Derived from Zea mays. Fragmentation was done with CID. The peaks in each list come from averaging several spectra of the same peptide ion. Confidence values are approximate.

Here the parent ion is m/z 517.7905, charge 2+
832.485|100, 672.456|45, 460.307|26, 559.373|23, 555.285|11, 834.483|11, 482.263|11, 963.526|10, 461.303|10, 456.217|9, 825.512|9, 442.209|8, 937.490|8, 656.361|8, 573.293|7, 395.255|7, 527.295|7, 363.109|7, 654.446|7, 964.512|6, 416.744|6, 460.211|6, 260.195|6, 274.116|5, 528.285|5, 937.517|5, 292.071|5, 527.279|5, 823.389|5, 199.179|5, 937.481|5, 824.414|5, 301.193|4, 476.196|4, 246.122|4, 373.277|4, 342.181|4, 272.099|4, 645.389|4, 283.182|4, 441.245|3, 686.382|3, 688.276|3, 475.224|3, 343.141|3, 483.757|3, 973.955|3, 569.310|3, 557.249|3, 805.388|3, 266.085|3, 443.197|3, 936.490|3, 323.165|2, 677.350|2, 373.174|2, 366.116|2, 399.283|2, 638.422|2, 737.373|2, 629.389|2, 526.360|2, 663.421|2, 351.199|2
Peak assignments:
- y2, 260.195
- y3, 373.277
- y4, 460.307
- y5, 559.373
- y6, 672.456
- y7, 832.485
- y7(2+), 416.744
- y8, 963.526
- y8(2+), 482.263
- b3, 363.109
- b4, 476.196
- y6-18, 654.446
- b5-18, 557.249
- int. C(cam)L-28, 246.122
- int. C(cam)L, 274.116
- int. MC(cam), 292.071
- int. C(cam)LVS, 460.211
- y4+i, 461.303
Hits:
#1 AMC(cam)LVSLLK (confident)
Chemical formula: C45H83N11O12S2
Calculated mass: 1033.5664 Da
Cleavages seen: 7 of 8
Order not fixed by the main ion series: L8-K9